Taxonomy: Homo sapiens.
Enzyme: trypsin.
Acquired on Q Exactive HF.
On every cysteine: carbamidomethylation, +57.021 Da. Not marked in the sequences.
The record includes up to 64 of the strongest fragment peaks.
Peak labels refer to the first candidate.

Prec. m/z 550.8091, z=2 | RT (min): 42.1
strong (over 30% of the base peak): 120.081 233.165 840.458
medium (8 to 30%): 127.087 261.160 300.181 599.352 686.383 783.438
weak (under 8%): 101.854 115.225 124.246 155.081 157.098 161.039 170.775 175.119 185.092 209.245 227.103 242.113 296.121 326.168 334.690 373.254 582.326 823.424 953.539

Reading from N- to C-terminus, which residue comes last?
R = arginine.

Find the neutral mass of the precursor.
The expression (m/z − 1.00728) × 2 evaluates to 1099.604 Da.

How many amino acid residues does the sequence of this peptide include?
It has 10 residues.

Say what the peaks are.
175.12 is y1 | 373.25 is y3 | 599.35 is y5 | 300.18 is y5(2+) | 686.38 is y6 | 783.44 is y7 | 840.46 is y8 | 953.54 is y9 | 261.16 is b2 | 582.33 is y5-NH3 | 334.69 is y6-H2O(2+) | 823.42 is y8-NH3 | 233.17 is a2 | 127.09 is internal GP-CO | 155.08 is internal GP | 157.10 is internal PS-CO | 185.09 is internal PS | 227.10 is internal PE | 242.11 is internal GPS | 120.08 is imm(F)

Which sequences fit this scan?
FIGPSPEVVR (confidence 99%)

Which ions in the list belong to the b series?
b2.